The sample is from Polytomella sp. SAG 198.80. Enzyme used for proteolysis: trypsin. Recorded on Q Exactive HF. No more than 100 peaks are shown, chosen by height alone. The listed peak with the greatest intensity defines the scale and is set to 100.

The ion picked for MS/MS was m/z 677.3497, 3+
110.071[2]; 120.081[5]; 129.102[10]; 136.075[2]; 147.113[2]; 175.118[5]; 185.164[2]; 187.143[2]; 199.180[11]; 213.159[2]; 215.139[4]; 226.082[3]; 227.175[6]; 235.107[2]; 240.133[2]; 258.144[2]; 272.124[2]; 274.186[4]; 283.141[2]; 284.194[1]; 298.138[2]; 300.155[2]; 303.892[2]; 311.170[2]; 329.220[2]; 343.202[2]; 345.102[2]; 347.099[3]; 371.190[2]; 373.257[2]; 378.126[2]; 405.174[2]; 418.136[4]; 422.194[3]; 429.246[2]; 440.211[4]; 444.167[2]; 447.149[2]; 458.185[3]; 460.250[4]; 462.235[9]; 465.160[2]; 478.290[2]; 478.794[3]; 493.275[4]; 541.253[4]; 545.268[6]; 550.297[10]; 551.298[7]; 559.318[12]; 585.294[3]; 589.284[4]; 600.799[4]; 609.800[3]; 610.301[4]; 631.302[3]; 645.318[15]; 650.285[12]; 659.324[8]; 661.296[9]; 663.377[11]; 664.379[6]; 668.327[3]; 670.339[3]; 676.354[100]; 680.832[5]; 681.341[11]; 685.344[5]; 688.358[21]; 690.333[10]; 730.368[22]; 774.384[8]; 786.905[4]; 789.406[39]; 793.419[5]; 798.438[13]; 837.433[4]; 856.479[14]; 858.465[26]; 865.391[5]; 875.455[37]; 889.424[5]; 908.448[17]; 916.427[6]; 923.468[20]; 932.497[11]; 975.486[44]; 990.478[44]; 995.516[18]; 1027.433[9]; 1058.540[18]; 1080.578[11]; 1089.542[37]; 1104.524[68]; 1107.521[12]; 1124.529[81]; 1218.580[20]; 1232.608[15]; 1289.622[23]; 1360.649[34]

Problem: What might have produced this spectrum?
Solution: {"ENLTLVAAEVDGKTEGEVR": "99%"}

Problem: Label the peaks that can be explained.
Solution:
mz,ion
990.478,y9
1089.542,y10
875.455,y8
1360.649,y13
1289.622,y12
730.368,y14^2+
1218.580,y11
923.468,b9-18
645.318,y12^2+
690.333,y6
545.268,y10^2+
680.832,y13^2+
175.118,y1
274.186,y2
837.433,y16^2+
786.905,y15^2+
600.799,y11-18^2+
440.211,b4-18
589.284,y5
460.250,y4
226.082,b2-18
609.800,y11^2+
371.190,internal-VAAE
272.124,internal-AAE
300.155,internal-AEV
284.194,internal-LVA

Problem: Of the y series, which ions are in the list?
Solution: y1, y2, y4, y5, y6, y8, y9, y10, y11, y12, y13, y14, y15 and y16.

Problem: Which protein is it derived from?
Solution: Uncharacterized protein (PPAR00522_LOCUS17364, A0A7S0YKU7, Polytomella parva), residues 865 to 883.

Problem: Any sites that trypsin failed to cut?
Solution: Count: 1. Location: after K13.

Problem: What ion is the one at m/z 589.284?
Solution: The peak at m/z 589.284 belongs to y5, i.e. the last 5 residues (EGEVR), charge 1+.